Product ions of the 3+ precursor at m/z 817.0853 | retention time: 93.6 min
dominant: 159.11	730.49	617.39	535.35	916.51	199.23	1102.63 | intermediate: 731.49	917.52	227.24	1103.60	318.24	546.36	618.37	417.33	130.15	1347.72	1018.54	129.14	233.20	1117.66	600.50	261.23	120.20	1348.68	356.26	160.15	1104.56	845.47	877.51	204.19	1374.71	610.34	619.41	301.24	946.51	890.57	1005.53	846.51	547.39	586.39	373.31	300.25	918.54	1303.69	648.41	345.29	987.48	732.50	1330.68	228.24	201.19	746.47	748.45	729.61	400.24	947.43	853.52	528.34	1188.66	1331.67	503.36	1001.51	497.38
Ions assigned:
204.19: y2 +GK
318.24: y3 +N
417.33: y4 +V
546.36: y5 +E
617.39: y6 +A
730.49: y7 +L
916.51: y8 +W
1102.63: y9 +W
227.24: b2 +IL
356.26: b3 +E
503.36: b4 +F
746.47: b6 +KD
845.47: b7 +V
946.51: b8 +T
1117.66: b10 +GN
1347.72: b12 +TE
129.14: y1-H2O
130.15: y1-NH3
300.25: y3-H2O
301.24: y3-NH3
400.24: y4-NH3
528.34: y5-H2O
1330.68: b12-NH3
199.23: a2
120.20: immonium F
159.11: immonium W
547.39: y5 isotope
618.37: y6 isotope
731.49: y7 isotope
846.51: b7 isotope
917.52: y8 isotope
947.43: b8 isotope
1103.60: y9 isotope
1331.67: b12-NH3 isotope
1348.68: b12 isotope
Rank 1: ILEFKDVTGNTEWWLAEVNGK
Probability: 99%
Formula: C113H169N27O34 | Monoisotopic mass: 2448.2325 Da | Precursor mass error: +0.6 ppm | Backbone bonds with an ion: 15 of 20 | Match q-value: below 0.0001 | Source protein: Dynamin-binding protein (DNMBP, Q6XZF7) | Taxon: Homo sapiens

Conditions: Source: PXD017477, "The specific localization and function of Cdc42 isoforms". The analysed material came from Homo sapiens. The study asks whether the two splice isoforms of CDC42, the ubiquitous (CDC42u) and the brain isoform (CDC42b), bind different partners. GFP-tagged constitutively active forms of each isoform, and a GFP-only control, were expressed in HEK cells and pulled down with GFP-Trap beads. Co-precipitated proteins were identified by LC-MS/MS with 4 replicates per condition. Recorded for this sample: strain: HEK; material: cell lysate; extract: GFP-Trap immunoprecipitation, on-bead trypsin/LysC digest; time: 2 days after transfection. The proteins underwent trypsin digestion. The fragmentation method was HCD, and the measurements were made on Orbitrap Fusion. The fragment scans are low resolution (about ±0.5 m/z).